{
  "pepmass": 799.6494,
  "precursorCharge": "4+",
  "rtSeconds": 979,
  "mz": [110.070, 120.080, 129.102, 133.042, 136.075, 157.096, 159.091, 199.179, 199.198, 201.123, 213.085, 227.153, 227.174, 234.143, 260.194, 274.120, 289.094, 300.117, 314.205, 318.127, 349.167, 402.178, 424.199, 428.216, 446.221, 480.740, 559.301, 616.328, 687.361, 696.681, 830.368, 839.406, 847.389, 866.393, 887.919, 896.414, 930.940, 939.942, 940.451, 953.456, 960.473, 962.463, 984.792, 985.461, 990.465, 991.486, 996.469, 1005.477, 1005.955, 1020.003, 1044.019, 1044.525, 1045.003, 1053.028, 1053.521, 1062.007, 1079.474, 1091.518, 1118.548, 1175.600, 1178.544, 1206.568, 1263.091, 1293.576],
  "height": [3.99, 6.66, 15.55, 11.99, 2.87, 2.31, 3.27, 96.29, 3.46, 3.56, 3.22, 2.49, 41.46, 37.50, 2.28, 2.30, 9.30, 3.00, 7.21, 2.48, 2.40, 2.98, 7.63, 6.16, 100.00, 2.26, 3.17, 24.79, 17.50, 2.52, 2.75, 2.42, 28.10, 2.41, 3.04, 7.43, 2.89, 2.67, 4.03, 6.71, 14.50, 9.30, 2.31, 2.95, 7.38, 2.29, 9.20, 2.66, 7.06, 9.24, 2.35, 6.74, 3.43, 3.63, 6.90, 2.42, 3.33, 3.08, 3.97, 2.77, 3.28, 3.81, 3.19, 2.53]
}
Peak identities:
234.143 y2 +SK
349.167 y3 +D
446.221 y4 +P
559.301 y5 +I
616.328 y6 +G
687.361 y7 +A
847.389 y8 +C[Carbamidomethyl]
424.199 y8²⁺
960.473 y9 +L
480.740 y9²⁺
1091.518 y10 +M
1178.544 y11 +S
990.465 y26³⁺
227.174 b2 +LI
314.205 b3 +S
1053.028 b18²⁺
1118.548 b19²⁺ +M
129.102 y1-H2O
428.216 y4-H2O
830.368 y8-NH3
1263.091 y22-NH3²⁺
1044.019 b18-H2O²⁺
199.179 a2
201.123 internal-IS
213.085 internal-PD
274.120 internal-LC[Carbamidomethyl]
289.094 internal-C[Carbamidomethyl]AG
300.117 internal-PDS
402.178 internal-LC[Carbamidomethyl]AG
133.042 C(cam) immonium
136.075 Y immonium
1053.521 b18²⁺ iso1
First choice: LISPQDC[Carbamidomethyl]TKVYKDLLENSMLC[Carbamidomethyl]AGIPDSK
ID confidence: 0.90
PTMs: carbamidomethylation on C7 and carbamidomethylation on C21
Elemental formula: C137H227N35O46S3
Theoretical neutral mass: 3194.5662 Da
Mass error: +0.7 ppm
Explained intensity: 79%
Backbone bonds with an ion: 12 of 27
Protein's organism: Homo sapiens
Precursor neutral mass: 3194.568 Da
Order not fixed by the main ion series: P4-N17, S27-K28

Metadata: The biological source of the sample is Homo sapiens. The protein sample was treated with trypsin for digestion. Ions fragmented via HCD.